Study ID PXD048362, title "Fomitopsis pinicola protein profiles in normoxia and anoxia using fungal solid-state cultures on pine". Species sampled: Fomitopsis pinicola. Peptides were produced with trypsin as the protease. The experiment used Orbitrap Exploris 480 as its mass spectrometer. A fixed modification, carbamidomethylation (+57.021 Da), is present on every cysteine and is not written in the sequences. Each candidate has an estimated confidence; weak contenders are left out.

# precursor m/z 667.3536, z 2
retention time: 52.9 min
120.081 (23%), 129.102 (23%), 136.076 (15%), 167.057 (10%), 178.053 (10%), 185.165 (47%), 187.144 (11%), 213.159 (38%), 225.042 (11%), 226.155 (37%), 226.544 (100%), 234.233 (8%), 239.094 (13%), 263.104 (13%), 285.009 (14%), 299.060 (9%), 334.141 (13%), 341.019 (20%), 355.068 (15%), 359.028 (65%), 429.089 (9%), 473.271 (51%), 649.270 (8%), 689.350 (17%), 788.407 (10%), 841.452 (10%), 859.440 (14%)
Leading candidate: LVFDAVSEPKTQ
Estimated confidence: 90%
Modifications: none | Molecular formula: C60H96N14O20 | Monoisotopic mass: 1332.6925 Da | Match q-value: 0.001 | From protein: Enoyl reductase (ER) domain-containing protein (FOMPIDRAFT_1023738, S8FFX6) | Location: 234-245 | Measured neutral mass: 1332.693 Da | Order not fixed by the main ion series: L1-V2, F3-D4, S7-E8, P9-Q12
What each peak is:
473.271 y_4
689.350 y_6
788.407 y_7
859.440 y_8
213.159 b_2
841.452 y_8-H2O
185.165 a_2
334.141 int FDA
120.081 imm. F